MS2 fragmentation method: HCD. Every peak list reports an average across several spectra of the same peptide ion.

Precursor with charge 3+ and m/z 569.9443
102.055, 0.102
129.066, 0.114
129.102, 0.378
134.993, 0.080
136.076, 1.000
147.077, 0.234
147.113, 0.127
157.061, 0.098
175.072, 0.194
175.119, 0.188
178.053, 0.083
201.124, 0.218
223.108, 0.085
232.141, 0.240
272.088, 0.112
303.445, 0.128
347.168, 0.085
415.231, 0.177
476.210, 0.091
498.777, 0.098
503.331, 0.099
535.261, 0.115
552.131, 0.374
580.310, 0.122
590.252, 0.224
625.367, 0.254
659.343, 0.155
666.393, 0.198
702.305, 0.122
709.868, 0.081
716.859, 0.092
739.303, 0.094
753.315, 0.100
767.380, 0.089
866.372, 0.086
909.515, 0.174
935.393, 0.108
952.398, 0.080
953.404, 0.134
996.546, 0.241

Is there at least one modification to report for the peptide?
No, there is none to report.

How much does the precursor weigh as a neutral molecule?
1706.811 Da, calculated as (m/z − 1.00728) × 3.

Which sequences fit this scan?
SSDTGTYSGSVYTVKR - 0.99

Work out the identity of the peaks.
Y immonium (136.076), a(2) (147.077), b(2)-H2O (157.061), b(2) (175.072), y(1) (175.119), int TV (201.124), b(3)-H2O (272.088), y(9)(2+) (498.777), y(4) (503.331), y(10)(2+) (580.310), y(12)(2+) (659.343), y(5) (666.393), y(13)(2+) (709.868), y(8) (909.515), y(9) (996.546)